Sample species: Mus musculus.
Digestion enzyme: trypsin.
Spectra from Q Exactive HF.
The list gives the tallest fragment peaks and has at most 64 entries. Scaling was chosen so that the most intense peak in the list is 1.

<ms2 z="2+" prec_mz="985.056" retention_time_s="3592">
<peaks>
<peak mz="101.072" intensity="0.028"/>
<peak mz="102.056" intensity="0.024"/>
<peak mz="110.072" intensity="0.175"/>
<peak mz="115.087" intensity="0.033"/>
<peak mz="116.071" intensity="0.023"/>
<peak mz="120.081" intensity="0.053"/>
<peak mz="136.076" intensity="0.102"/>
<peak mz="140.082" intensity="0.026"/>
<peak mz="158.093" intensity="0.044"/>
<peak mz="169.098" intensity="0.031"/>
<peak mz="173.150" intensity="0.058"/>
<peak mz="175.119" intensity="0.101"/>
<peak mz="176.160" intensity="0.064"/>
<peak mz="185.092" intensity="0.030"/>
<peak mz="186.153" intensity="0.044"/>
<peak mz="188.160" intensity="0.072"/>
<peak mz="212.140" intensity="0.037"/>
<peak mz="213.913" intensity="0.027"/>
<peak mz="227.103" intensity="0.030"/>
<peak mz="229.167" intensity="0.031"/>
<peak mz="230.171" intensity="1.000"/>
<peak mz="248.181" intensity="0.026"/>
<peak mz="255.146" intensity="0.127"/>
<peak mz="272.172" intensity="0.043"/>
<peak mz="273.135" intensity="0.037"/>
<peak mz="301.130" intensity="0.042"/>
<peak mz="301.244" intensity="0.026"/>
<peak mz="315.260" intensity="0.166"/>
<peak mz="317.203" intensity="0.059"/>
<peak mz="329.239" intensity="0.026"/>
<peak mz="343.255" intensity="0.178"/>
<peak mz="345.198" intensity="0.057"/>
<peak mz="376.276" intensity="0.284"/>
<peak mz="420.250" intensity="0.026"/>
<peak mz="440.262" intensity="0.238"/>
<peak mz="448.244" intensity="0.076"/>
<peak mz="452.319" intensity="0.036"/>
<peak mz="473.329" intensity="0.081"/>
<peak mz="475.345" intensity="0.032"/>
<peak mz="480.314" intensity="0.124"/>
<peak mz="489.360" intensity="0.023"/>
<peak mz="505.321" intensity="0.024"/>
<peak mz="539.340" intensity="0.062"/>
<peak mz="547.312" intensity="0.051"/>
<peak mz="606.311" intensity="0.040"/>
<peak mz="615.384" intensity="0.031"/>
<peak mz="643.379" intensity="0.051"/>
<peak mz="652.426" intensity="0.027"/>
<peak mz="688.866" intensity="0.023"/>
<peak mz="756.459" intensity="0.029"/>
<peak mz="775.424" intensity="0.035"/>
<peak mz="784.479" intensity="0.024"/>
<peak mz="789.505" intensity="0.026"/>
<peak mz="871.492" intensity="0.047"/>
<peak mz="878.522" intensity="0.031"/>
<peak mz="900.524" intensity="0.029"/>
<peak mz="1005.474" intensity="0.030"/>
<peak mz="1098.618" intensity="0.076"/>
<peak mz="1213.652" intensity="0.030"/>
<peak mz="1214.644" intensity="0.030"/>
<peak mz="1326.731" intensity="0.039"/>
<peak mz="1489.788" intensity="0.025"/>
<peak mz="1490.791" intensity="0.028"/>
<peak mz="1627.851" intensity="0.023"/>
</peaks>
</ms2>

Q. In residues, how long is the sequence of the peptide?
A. 15 residues long.

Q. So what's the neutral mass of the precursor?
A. Subtract 1.00728 from the m/z and multiply the result by 2: 1968.097 Da.

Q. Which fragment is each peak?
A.
y1 +R: 175.119
y2 +P: 272.172
y4 +PA: 440.262
y10: 1098.618
y11 +D: 1213.652
y12 +L: 1326.731
y13 +Y: 1489.788
b1 +[+229.1629]-I: 343.255
b2 +H: 480.314
b3 +Y: 643.379
b4 +L: 756.459
b5 +D: 871.492
y1-17: 158.093
y2-17: 255.146
a1: 315.260
a2: 452.319
a3: 615.384
immonium E: 102.056
immonium H: 110.072
immonium Y: 136.076
whole tag: 230.171
y13+i: 1490.791

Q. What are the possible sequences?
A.
1. [+229.1629]-IHYLDTTTLIEPAPR	99%
Another precursor seems to contribute: [+229.1629]-SMVLDDDSPEIYK[+229.1629], charge 2, m/z 985.52; its peaks: y1 376.276, b2 448.244, y2 539.340, b3 547.312, y3 652.426, b5 775.424, y5 878.522, b7 1005.474